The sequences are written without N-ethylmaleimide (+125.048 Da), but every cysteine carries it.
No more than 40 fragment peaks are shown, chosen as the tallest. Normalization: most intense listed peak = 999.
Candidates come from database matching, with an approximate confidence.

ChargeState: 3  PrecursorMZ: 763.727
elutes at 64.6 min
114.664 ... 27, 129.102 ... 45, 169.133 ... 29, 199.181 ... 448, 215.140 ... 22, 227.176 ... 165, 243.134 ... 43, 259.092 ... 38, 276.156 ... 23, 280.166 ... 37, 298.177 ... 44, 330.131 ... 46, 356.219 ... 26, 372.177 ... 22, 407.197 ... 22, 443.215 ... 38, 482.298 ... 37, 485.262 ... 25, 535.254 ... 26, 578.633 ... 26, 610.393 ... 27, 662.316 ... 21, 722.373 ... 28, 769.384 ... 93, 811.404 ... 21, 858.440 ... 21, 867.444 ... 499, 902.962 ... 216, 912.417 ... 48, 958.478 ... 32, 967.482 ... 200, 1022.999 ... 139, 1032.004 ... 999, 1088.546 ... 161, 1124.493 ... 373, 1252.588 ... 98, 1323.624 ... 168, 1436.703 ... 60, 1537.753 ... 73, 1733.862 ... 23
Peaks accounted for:
276.156 y2
407.197 y3
535.254 y4
912.417 y7
1124.493 y9
1252.588 y10
1323.624 y11
662.316 y11++
1436.703 y12
1537.753 y13
769.384 y13++
867.444 y15++
902.962 y16++
967.482 y17++
1032.004 y18++
1088.546 y19++
227.176 b2
356.219 b3
485.262 b4
129.102 y1-H2O
858.440 y15-H2O++
958.478 y17-H2O++
1022.999 y18-H2O++
199.181 a2
215.140 TI internal
243.134 IE internal
259.092 EE internal
280.166 PVT-H2O internal
298.177 PVT internal
330.131 EEA internal
372.177 IEE internal
443.215 IEEA internal
482.298 PVTIA internal
610.393 PVTIAK internal
Best match: IIEEAPVTIAKPDTFEQMEK
Certainty: 99%
Formula: C102H165N23O34S
Theoretical neutral mass: 2288.1610 Da
Explained intensity: 97%
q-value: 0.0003
Stretches of unproven order: P6-V7, P12-D13, T14-E16, E19-K20

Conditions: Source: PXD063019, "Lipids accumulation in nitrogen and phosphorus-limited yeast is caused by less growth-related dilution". Species listed for the study: Yarrowia lipolytica and Rhodotorula toruloides. Sample conditions: strain: IFO0880; material: cells; method: label-free data-dependent acquisition, Orbitrap Fusion Lumos. Cleavage enzyme: trypsin. The spectra were recorded with HCD fragmentation.